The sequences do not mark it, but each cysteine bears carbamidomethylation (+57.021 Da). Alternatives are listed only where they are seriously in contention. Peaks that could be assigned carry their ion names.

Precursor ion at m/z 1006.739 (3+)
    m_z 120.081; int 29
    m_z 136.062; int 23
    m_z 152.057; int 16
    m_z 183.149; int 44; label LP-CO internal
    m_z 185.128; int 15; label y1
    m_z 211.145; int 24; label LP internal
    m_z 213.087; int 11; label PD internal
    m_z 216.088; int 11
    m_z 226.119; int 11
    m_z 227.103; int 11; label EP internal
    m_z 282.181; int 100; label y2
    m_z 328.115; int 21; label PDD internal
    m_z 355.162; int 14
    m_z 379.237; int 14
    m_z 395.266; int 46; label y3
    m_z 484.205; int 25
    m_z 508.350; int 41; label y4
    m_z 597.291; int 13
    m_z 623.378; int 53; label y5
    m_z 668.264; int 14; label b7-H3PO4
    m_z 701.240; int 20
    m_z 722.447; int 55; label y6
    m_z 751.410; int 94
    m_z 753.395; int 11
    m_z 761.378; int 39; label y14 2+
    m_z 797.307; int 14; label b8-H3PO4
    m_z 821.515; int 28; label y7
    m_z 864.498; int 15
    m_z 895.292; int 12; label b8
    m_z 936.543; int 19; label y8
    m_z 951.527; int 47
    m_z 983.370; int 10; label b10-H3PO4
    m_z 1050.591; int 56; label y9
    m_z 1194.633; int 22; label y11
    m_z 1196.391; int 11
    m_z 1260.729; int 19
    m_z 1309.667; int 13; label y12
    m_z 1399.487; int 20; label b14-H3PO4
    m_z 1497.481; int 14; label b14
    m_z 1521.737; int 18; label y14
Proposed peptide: HS[Phospho]TSGTDEGEDGDEPDDGSNDVVDLLPR[Label:13C(6)15N(4)] (40%) / HSTS[Phospho]GTDEGEDGDEPDDGSNDVVDLLPR[Label:13C(6)15N(4)] (35%) / HSTSGT[Phospho]DEGEDGDEPDDGSNDVVDLLPR[Label:13C(6)15N(4)] (10%) / HST[Phospho]SGTDEGEDGDEPDDGSNDVVDLLPR[Label:13C(6)15N(4)] (10%)
The fragments leave the site open.
From protein: Cytoskeleton-associated protein 5 (CKAP5, Q14008)
Protein's organism: Homo sapiens
Observed mass: 3017.195 Da

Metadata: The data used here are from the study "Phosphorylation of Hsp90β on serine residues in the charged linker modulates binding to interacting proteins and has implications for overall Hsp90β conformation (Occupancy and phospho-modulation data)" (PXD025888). The analysed material came from Homo sapiens. MS used: Orbitrap Fusion.